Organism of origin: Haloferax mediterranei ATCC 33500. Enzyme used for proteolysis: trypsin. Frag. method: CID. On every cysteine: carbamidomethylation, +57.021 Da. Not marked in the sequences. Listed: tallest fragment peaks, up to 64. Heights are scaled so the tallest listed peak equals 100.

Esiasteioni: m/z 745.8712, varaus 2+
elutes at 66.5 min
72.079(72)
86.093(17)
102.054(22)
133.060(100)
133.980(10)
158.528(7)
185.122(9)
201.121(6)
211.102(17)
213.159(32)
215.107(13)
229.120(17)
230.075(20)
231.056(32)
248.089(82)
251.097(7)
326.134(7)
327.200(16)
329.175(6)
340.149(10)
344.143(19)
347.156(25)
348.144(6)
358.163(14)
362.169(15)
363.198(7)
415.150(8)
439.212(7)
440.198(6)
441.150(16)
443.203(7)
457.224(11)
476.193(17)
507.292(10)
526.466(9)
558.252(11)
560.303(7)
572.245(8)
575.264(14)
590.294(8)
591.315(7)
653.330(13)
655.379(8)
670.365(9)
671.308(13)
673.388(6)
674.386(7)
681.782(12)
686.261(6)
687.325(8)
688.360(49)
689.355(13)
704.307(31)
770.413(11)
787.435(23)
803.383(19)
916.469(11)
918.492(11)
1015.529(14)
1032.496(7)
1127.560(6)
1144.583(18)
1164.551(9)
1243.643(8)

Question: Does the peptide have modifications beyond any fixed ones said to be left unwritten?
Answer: Negative.

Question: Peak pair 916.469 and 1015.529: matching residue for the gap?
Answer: Gap 99.060: valine (V), residue mass 99.068.

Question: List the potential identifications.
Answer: VLNPTYVEVEVDN
Conf.: 99%

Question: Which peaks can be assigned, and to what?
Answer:
Imm-V: 72.08
Imm-E: 102.05
y1: 133.06
b2: 213.16
y2-H2O: 230.08
y2: 248.09
EVD-H2O internal: 326.13
b3: 327.20
EVD internal: 344.14
y3: 347.16
PTY internal: 362.17
VEVE internal: 457.22
y4: 476.19
b5-H2O: 507.29
y5-NH3: 558.25
y5: 575.26
b6-H2O: 670.37
b6: 688.36
y6: 704.31
b7-NH3: 770.41
b7: 787.44
y7: 803.38
b8: 916.47
b9: 1015.53
b10-NH3: 1127.56
b10: 1144.58
y10: 1164.55
b11: 1243.64